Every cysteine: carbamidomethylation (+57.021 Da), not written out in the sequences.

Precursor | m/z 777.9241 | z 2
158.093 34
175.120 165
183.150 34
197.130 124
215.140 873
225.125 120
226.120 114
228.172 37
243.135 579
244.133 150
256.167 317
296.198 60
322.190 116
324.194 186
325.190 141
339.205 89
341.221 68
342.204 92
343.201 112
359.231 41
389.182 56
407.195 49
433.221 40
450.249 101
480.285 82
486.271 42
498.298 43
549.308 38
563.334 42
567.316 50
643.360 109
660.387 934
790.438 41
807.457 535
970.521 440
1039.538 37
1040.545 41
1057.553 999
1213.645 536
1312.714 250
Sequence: EIVK[Formyl]SYFPIQFR
Certainty: 0.90
Other possibilities: none in contention
Elemental formula: C75H111N17O19; Monoisotopic mass: 1553.8242 Da; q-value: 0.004; Order not shown by the fragments: E1-I2
Annotation: 158.093 y(1)-NH3, 175.120 y(1), 215.140 a(2), 225.125 b(2)-H2O, 226.120 int(K[Formyl]S-H2O), 228.172 int(VK[Formyl]-CO), 243.135 b(2), 244.133 int(K[Formyl]S), 256.167 int(VK[Formyl]), 322.190 y(2), 324.194 b(3)-H2O, 325.190 int(VK[Formyl]S-H2O), 339.205 int(PIQ), 342.204 b(3), 343.201 int(VK[Formyl]S), 389.182 int(K[Formyl]SY-H2O), 407.195 int(K[Formyl]SY), 433.221 y(3)-NH3, 450.249 y(3), 480.285 b(4)-H2O, 486.271 int(FPIQ), 498.298 b(4), 563.334 y(4), 567.316 b(5)-H2O, 643.360 y(5)-NH3, 660.387 y(5), 790.438 y(6)-NH3, 807.457 y(6), 970.521 y(7), 1039.538 y(8)-H2O, 1040.545 y(8)-H2O 13C, 1057.553 y(8), 1213.645 y(9), 1312.714 y(10)

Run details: The biological source of the sample is Bombyx mori. Sample details: material: whole animal; time: egg, freshly laid (white); stage: egg. The protease here was trypsin. MS/MS on Orbitrap Exploris 480, fragmentation by HCD.